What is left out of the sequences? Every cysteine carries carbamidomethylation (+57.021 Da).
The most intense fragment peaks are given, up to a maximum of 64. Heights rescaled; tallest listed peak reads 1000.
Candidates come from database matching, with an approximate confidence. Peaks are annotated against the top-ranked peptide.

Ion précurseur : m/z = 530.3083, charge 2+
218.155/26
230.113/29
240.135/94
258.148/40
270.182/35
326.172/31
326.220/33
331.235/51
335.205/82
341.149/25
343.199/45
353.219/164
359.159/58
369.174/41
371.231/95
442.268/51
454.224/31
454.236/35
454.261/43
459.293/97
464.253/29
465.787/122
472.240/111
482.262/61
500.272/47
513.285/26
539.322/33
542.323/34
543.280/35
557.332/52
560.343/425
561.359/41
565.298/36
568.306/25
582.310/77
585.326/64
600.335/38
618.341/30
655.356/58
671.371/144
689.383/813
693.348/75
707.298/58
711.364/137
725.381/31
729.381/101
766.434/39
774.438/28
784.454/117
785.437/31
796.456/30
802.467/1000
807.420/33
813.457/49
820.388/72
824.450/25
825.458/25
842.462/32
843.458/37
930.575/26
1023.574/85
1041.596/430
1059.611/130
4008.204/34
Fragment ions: {"internal TQ": 230.113, "b2-H2O": 240.135, "b2": 258.148, "y3": 331.235, "internal ETQ-H2O": 341.149, "internal TQL": 343.199, "b3-H2O": 353.219, "internal ETQ": 359.159, "b3": 371.231, "y4-NH3": 442.268, "y4": 459.293, "y8++": 465.787, "internal IETQ": 472.240, "b4-H2O": 482.262, "b4": 500.272, "y5-H2O": 542.323, "y5": 560.343, "y6-H2O": 671.371, "y6": 689.383, "b6-H2O": 711.364, "b6": 729.381, "y7-H2O": 784.454, "y7-NH3": 785.437, "y7": 802.467, "b7-H2O": 824.450, "b7-H2O iso1": 825.458, "b7": 842.462, "y8": 930.575, "precursor": 1059.611}
Call: EKIETQLAK
Estimated confidence: 90%
Alternative assignments: EKLETQLAK, probability 10%
I/L variants: identical fragment masses.
PTMs: none
Formula: C46H82N12O16
Calculated monoisotopic mass: 1058.5972 Da
Mass error: +4.6 ppm
Bonds covered: 7 of 8
Neutral mass: 1058.602 Da
Order taken from the database: A8-K9

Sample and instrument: Source organism: Adineta vaga. The sample: material: whole animal soluble protein extract. Peptides were generated by digestion with trypsin. Data were collected on timsTOF Pro.